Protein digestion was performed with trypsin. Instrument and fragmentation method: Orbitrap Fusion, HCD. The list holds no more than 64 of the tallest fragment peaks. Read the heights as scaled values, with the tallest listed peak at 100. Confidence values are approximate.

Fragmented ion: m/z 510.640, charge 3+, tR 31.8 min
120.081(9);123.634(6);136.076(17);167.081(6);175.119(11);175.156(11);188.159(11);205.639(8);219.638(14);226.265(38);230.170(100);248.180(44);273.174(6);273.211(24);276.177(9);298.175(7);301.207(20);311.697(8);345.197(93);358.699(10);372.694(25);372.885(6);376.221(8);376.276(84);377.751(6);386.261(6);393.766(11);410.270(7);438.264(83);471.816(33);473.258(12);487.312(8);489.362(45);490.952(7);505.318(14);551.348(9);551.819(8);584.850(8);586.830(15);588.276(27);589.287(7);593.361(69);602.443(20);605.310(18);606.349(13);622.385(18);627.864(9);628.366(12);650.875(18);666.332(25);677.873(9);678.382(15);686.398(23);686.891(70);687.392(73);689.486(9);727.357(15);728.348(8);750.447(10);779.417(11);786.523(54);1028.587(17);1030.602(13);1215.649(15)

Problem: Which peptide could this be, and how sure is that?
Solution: [TMT6plex]-N[Deamidated]QDRPSLLK[TMT6plex]
Estimated confidence: secure, 99%
Other possibilities: none in contention

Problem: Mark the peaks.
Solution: 230.170: tag ion, 298.175: internal-PSL, 345.197: b1, 372.694: b4^2+, 376.276: y1, 393.766: y5^2+, 471.816: y6^2+, 473.258: b2, 489.362: y2, 584.850: y8-NH3^2+, 588.276: b3, 593.361: y8^2+, 602.443: y3, 689.486: y4, 727.357: b4-NH3, 786.523: y5

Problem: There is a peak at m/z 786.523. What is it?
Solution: m/z 786.523 = y5; the last 5 residues (PSLLK), charge 1+.